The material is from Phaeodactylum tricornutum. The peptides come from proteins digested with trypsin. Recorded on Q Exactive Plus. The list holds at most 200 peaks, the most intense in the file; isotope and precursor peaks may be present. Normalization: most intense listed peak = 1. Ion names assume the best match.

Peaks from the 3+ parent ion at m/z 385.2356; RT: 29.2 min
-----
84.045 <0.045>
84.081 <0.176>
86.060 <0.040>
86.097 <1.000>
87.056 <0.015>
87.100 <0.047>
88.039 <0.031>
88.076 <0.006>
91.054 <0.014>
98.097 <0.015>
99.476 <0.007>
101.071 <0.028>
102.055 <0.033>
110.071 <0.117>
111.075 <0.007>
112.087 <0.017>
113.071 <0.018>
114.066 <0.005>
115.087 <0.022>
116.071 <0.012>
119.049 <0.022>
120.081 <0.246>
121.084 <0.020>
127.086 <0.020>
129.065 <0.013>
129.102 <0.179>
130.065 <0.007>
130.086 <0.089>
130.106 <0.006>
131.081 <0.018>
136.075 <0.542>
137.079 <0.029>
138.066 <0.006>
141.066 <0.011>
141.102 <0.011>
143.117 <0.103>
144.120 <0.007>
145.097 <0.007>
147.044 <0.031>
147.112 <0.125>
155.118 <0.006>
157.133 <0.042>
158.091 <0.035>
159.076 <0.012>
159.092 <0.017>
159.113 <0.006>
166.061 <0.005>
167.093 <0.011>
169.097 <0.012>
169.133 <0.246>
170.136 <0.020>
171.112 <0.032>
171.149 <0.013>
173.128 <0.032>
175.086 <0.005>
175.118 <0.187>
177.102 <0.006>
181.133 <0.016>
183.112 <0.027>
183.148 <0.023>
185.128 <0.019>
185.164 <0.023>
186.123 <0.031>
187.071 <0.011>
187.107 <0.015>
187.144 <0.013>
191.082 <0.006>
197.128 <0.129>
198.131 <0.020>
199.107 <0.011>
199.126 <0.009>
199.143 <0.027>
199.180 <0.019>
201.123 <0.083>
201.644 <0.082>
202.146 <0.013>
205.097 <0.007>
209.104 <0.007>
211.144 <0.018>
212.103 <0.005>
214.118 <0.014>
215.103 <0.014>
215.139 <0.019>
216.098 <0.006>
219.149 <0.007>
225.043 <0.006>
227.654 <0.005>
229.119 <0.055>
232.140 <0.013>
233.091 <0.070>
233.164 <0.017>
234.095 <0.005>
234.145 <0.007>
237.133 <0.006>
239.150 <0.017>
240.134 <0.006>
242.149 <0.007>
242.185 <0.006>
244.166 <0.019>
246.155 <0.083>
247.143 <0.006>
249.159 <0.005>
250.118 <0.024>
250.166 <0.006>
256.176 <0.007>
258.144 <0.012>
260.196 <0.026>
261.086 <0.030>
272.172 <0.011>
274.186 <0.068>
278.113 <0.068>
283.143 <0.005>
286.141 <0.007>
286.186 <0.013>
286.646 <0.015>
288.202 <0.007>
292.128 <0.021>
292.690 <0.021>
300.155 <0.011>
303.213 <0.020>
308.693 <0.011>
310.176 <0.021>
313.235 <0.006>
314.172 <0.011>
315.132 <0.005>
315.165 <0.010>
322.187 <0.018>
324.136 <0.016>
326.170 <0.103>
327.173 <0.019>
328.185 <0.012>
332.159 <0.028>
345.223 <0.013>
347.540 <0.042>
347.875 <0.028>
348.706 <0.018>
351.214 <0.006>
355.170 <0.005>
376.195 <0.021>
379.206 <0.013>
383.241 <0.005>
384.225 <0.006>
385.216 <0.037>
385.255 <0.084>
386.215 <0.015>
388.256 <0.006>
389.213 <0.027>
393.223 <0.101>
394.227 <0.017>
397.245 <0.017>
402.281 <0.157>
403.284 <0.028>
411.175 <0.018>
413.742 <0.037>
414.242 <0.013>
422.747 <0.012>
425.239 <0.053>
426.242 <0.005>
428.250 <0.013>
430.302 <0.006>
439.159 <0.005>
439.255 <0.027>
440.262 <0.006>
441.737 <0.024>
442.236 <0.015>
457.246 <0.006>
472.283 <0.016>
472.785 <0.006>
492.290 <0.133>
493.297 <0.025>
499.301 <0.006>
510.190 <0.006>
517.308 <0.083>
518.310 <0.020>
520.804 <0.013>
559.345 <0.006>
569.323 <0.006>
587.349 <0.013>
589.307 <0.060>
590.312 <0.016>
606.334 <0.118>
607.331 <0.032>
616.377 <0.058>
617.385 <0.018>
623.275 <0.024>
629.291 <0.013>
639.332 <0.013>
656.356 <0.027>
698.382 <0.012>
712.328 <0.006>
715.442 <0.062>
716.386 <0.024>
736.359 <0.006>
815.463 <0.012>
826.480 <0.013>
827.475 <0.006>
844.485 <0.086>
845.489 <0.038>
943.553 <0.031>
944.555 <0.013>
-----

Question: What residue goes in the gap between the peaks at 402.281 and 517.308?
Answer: Gap: 115.027 | Match: aspartate (D) | Residue mass: 115.027

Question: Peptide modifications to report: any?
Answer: No, none.

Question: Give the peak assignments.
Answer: 84.045: E-H2O immonium, 84.081: K-NH3 immonium, 86.097: L/I immonium, 87.100: L/I immonium isotope, 88.039: D immonium, 102.055: E immonium, 112.087: R-NH3 immonium, 129.102: y1-H2O, 130.086: y1-NH3, 130.106: y1-H2O isotope, 147.112: y1, 183.148: a2, 201.644: y3++, 202.146: y3++ isotope, 211.144: b2, 286.186: y2-NH3, 303.213: y2, 308.693: y5++, 310.176: int. VEV-H2O, 314.172: int. VVD, 326.170: int. PVE, 327.173: int. PVE isotope, 328.185: int. VEV, 347.540: y9+++, 347.875: y9+++ isotope, 402.281: y3, 403.284: y3 isotope, 413.742: y7-H2O++, 414.242: y7-H2O++ isotope, 422.747: y7++, 425.239: int. PVEV, 426.242: int. PVEV isotope, 439.255: b4, 440.262: b4 isotope, 472.283: y8++, 472.785: y8++ isotope, 499.301: y4-H2O, 517.308: y4, 518.310: y4 isotope, 520.804: y9++, 616.377: y5, 617.385: y5 isotope, 639.332: int. PVEVVD, 715.442: y6, 826.480: y7-H2O, 844.485: y7, 845.489: y7 isotope, 943.553: y8, 944.555: y8 isotope

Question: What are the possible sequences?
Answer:
* IPVEVVDVRK, 0.99